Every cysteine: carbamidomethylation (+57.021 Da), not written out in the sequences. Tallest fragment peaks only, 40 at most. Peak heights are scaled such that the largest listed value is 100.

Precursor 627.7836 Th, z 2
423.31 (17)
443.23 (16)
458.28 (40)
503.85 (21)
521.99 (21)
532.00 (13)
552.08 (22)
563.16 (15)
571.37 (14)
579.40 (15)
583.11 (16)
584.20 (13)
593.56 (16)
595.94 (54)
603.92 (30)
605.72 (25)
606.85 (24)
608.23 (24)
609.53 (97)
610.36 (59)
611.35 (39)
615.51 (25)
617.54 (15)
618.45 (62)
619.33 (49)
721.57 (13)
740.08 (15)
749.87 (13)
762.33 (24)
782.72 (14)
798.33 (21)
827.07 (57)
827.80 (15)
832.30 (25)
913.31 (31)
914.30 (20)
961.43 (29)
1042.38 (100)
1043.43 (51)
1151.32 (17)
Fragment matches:
- y4, 552.08
- y9^2, 571.37
- parent-H2O^2, 618.45
- y6, 798.33
- b7, 832.30
- y7, 913.31
- y7 isotope, 914.30
- b8, 961.43
- y8, 1042.38
- y8 isotope, 1043.43
Proposed peptides:
#1 LVEDM(+15.99)VEEM(+15.99)K (very strong)
Mods: oxidation on M5 and oxidation on M9; Elemental formula: C51H87N11O21S2; Precursor error: +0.6 ppm; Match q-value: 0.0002; Protein: Phosphotransferase (KP509_23G007200, A0A8T2RWN8); Position in protein: 116-125

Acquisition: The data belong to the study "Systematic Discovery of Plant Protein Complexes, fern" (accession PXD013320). The analysed material came from Ceratopteris richardii. Conditions of this sample: run type: fraction series; material: frond extract; extract: native extract, size exclusion chromatography. The proteins underwent trypsin digestion. The instrument used was Orbitrap Fusion. Fragment tolerance: 0.5 m/z.